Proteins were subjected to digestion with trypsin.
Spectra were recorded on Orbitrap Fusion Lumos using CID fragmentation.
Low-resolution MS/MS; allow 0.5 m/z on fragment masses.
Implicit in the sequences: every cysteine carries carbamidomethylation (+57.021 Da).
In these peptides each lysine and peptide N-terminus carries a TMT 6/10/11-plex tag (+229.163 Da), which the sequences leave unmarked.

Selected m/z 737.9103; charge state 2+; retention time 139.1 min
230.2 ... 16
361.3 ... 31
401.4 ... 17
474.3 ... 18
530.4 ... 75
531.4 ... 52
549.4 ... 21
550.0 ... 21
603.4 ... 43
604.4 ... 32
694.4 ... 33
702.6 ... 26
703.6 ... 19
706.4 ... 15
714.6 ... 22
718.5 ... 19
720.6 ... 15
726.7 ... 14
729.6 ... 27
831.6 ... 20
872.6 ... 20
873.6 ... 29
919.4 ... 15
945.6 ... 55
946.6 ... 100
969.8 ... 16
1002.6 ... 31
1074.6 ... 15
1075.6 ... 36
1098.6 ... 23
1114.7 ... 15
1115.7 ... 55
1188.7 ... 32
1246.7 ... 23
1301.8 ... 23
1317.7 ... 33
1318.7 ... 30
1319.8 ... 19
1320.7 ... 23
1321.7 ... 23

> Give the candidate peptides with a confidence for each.
1. MIEVQDELLR (confidence 0.99)

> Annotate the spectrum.
530.4 (y_4) | 945.6 (b_6) | 603.4 (b_3) | 361.3 (b_1) | 702.6 (b_4) | 872.6 (y_7) | 474.3 (b_2) | 401.4 (y_3) | 1074.6 (b_7) | 1114.7 (y_9)

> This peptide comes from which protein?
Centromere protein U (CENPU, Q71F23), residues 320 to 329.

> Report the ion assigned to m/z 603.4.
m/z 603.4 is assigned as b_3, that is, the first 3 residues (MIE), charge 1+.

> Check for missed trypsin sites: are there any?
None were missed.